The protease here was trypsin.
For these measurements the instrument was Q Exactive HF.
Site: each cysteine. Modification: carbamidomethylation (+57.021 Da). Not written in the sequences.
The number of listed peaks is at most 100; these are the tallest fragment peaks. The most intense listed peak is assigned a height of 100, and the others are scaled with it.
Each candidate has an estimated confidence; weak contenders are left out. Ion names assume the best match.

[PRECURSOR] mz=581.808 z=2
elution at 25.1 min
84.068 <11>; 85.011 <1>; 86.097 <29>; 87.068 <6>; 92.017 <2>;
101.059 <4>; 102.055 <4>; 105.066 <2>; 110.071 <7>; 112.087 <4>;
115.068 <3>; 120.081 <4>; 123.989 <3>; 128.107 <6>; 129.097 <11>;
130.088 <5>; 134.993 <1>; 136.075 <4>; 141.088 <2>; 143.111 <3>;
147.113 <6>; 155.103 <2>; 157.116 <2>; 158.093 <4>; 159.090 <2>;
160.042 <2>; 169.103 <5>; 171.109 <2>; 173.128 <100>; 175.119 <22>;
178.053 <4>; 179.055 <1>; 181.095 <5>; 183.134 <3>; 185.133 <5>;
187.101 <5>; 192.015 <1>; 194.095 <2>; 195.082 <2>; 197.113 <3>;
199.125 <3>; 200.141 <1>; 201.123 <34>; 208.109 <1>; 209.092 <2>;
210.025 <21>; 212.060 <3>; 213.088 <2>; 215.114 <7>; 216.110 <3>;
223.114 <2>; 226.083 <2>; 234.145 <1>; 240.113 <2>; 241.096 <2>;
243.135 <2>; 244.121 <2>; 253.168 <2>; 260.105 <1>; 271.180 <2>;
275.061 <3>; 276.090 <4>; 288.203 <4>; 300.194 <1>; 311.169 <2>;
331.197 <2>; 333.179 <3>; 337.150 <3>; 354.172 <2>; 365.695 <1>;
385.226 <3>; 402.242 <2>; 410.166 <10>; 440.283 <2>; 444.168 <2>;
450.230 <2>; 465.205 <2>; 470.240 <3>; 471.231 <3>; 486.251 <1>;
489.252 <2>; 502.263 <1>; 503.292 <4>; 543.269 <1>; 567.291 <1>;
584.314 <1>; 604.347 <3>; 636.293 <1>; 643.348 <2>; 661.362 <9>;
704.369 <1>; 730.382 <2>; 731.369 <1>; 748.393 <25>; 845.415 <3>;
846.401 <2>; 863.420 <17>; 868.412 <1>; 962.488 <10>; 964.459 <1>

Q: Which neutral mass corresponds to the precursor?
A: Taking the proton mass 1.00728 off the m/z and then multiplying by 2 gives 1161.601 Da.

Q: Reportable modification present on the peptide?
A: No, none.

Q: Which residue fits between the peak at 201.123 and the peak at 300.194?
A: With a residue mass of 99.068, valine (V) matches the gap of 99.071.

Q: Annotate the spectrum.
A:
* 175.119 = y1 +R
* 288.203 = y2 +L
* 402.242 = y3 +N
* 503.292 = y4 +T
* 661.362 = y6 +GT
* 748.393 = y7 +S
* 863.420 = y8 +D
* 962.488 = y9 +V
* 201.123 = b2 +SI
* 300.194 = b3 +V
* 158.093 = y1-NH3
* 271.180 = y2-NH3
* 643.348 = y6-H2O
* 730.382 = y7-H2O
* 731.369 = y7-NH3
* 365.695 = y7-H2O++
* 845.415 = y8-H2O
* 846.401 = y8-NH3
* 173.128 = a2
* 86.097 = L/I immonium
* 112.087 = R-NH3 immonium

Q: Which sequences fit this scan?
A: SIVDSGTTNLR, probability 99%

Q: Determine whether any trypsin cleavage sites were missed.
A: No site was missed.

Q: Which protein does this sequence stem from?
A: Beta-secretase 1 (Bace1, P56818), residues 286 to 296.